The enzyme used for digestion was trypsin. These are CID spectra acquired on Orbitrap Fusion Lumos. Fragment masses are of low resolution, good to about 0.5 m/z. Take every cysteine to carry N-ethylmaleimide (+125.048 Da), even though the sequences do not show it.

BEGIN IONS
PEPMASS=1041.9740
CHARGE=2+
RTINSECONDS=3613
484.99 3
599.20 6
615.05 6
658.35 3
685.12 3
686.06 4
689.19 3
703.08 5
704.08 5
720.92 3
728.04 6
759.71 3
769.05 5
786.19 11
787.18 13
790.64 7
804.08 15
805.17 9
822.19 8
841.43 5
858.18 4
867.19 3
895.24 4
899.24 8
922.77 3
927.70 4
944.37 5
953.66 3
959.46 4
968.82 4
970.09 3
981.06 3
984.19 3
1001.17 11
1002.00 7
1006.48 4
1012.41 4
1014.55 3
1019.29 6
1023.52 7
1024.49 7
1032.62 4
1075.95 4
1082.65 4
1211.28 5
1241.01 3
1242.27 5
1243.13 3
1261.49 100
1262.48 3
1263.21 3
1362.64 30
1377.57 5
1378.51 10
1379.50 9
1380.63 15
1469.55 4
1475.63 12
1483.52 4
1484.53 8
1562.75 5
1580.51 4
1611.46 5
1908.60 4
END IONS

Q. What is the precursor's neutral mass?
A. With 1.00728 as the proton mass, (m/z − 1.00728) × 2 = 2081.933 Da.

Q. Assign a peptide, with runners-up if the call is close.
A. GYENGSLTPYGSEGYAYVR (almost certain, 99%)

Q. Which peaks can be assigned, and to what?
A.
b7-H2O 703.08
b8-H2O 804.08
b8 822.19
y8 944.37
y9 1001.17
y9 M+1 1002.00
y11 1261.49
y11 M+1 1262.48
y12 1362.64
y13 1475.63
y14 1562.75
b18 1908.60